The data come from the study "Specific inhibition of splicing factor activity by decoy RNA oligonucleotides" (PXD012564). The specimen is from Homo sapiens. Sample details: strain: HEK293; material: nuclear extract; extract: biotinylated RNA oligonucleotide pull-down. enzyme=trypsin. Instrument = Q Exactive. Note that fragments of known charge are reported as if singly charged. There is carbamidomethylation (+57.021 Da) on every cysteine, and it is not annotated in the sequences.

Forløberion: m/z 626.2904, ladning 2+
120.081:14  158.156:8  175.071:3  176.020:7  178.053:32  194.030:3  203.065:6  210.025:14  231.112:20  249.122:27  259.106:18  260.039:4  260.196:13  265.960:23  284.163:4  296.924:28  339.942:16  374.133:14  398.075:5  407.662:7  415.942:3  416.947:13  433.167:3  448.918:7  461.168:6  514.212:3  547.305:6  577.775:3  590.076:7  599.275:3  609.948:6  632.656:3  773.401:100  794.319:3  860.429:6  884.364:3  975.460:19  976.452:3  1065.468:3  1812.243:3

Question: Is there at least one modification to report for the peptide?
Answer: Nope.

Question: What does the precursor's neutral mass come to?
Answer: Computed: 1250.566 Da. Method: (m/z − 1.00728) × 2.

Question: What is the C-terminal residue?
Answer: K = lysine.

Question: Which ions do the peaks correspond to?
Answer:
imm F	120.081
DS-CO internal	175.071
DS internal	203.065
a(2)	249.122
b(2)-H2O	259.106
y(2)	260.196
b(3)-H2O	374.133
b(4)-H2O	461.168
PETAD internal	514.212
y(5)	547.305
y(7)	773.401
y(8)	860.429
y(9)	975.460

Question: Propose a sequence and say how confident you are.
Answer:
* EFDSPETADLK, 99%

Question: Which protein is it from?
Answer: RCC1 and BTB domain-containing protein 1 (RCBTB1, Q8NDN9), residues 363 to 373.